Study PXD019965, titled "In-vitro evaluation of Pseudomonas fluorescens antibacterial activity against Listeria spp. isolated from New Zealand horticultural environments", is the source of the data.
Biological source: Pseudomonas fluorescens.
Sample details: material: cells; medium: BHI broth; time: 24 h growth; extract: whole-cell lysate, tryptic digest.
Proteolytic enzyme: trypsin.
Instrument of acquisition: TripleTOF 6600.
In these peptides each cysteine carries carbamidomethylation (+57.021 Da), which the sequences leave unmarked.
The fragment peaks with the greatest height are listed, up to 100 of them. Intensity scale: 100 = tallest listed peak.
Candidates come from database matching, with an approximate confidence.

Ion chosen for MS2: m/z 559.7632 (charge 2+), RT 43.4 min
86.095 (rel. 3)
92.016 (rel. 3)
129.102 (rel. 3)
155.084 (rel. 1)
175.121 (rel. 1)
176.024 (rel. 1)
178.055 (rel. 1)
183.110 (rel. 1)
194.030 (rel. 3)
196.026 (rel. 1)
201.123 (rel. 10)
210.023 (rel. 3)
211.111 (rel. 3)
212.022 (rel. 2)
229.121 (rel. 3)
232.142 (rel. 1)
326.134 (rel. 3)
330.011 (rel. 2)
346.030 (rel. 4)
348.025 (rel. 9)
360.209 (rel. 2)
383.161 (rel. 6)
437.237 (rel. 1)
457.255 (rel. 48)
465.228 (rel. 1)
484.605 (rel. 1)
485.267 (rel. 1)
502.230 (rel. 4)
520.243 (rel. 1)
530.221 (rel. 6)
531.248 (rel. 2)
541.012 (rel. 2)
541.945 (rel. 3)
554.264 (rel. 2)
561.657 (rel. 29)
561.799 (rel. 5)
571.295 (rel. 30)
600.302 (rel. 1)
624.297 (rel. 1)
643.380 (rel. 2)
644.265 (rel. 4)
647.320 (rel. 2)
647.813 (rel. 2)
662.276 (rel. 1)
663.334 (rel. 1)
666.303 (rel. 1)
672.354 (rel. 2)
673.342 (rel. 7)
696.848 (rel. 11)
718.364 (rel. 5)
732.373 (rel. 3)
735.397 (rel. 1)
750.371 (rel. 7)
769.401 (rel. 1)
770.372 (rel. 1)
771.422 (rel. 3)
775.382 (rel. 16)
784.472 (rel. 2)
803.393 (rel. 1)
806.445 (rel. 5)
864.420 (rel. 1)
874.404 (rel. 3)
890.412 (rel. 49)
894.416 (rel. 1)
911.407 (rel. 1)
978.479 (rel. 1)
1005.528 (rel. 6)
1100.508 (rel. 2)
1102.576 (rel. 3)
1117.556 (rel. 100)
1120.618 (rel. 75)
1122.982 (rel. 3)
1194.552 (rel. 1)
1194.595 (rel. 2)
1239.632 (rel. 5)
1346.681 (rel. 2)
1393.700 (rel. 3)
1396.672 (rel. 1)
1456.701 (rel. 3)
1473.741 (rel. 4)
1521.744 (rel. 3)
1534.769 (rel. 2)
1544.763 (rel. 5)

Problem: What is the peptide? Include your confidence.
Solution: {"EVDGFNPGAGR": "confident, 99%"}

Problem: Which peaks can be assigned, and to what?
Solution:
* 175.121 = y_1
* 232.142 = y_2
* 457.255 = y_5
* 571.295 = y_6
* 718.364 = y_7
* 775.382 = y_8
* 890.412 = y_9
* 229.121 = b_2
* 662.276 = b_6
* 554.264 = y_6-NH3
* 211.111 = b_2-H2O
* 326.134 = b_3-H2O
* 383.161 = b_4-H2O
* 530.221 = b_5-H2O
* 644.265 = b_6-H2O
* 201.123 = a_2

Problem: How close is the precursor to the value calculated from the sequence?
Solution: Taking 559.7649 as the calculated m/z, the error equals -3.0 ppm.

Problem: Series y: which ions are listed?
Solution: y1, y2, y5, y6, y7, y8 and y9.